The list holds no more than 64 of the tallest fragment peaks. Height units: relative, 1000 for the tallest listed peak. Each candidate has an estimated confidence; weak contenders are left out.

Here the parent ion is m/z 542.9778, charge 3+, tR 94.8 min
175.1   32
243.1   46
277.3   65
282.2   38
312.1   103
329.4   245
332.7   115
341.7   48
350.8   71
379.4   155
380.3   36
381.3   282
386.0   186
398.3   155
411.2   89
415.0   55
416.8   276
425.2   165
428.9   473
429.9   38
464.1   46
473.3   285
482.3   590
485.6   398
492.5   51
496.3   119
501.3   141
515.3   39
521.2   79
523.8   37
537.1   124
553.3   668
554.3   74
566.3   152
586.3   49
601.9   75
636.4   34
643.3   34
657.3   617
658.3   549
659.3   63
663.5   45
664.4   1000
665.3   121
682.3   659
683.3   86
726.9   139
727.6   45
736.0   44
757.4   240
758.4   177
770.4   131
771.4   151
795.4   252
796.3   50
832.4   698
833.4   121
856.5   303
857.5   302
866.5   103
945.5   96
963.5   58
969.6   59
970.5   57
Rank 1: [TMT6plex]-LSAYPALEGALHR
Reliability: very strong
Could also be: none close
Modifications: a TMT 6/10/11-plex tag on the N-terminus | Formula: C71[13C]4H120N19[15N]O20 | Calculated monoisotopic mass: 1625.9092 Da | Bond coverage: 11 of 12 | From protein: T-cell surface glycoprotein CD5 (CD5, P06127) | Measured neutral mass: 1625.912 Da | Specificity: one end was not made by the enzyme | Residues whose order the peaks leave open: S2-A3
Annotated peaks:
175.1 y1
277.3 y5(2+)
312.1 y2
332.7 y6-18(2+) or b4(2+)
341.7 y6(2+)
381.3 b5(2+)
398.3 y7(2+)
416.8 b6(2+)
425.2 y3
428.9 y12(3+)
473.3 a3 or b7(2+)
482.3 y9(2+)
496.3 y4
501.3 b3
537.1 p-18(3+)
553.3 y5
554.3 y5+i
566.3 b9(2+)
601.9 b10(2+)
664.4 b4
665.3 b4+i
682.3 y6
683.3 y6+i
726.9 b12(2+)
795.4 y7
796.3 y7+i
832.4 b6
833.4 b6+i
866.5 y8
945.5 b7
963.5 y9

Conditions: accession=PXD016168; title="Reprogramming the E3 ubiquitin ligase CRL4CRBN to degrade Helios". Origin (species): Homo sapiens. Conditions of this sample: run type: fraction series; strain: Jurkat; material: cells; health: T-cell acute lymphoblastic leukemia cell line; time: 4 hours; tmt channels: vehicle (DMSO) x3, ALV1 1 µM, ALV2 1 µM; fraction: 4. Enzyme used for proteolysis: trypsin. MS2 spectra: CID, acquired on Orbitrap Fusion Lumos. Fragment masses are of low resolution, good to about 0.5 m/z.